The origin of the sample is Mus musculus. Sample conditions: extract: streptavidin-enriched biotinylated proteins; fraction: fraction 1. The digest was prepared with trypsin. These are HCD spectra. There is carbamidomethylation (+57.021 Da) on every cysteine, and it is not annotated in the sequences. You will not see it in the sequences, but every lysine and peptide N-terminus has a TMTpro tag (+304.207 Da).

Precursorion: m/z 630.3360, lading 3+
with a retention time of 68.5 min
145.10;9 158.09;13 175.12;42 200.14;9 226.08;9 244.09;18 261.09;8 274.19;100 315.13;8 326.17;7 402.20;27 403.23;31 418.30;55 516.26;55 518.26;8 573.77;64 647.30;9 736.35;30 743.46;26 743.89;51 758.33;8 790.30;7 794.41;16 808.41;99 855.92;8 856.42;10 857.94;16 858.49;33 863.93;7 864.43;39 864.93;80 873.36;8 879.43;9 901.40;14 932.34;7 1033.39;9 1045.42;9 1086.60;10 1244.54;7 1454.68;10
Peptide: LPLDDLDREDEVR (near certain)
Modifications: only the fixed ones
Calculated mass: 1887.9863 Da
Precursor mass error: -0.0 ppm
Matched intensity: 72%
Bonds covered: 9 of 12
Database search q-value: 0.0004
Organism: Mus musculus
Neutral mass: 1887.986 Da
Fragment annotation: y1 = 175.12, y2 = 274.19, y3 = 403.23, y4 = 518.26, y5 = 647.30, y6 2+ = 402.20, y8 2+ = 516.26, y9 2+ = 573.77, y12 2+ = 736.35, b1 = 418.30, b4 = 743.46, b5 = 858.49, b7 = 1086.60, b10 2+ = 743.89, b11 2+ = 808.41, b12 2+ = 857.94, y1-NH3 = 158.09, y7-NH3 = 901.40, y10-NH3 = 1244.54, y12-NH3 = 1454.68, int. PLD = 326.17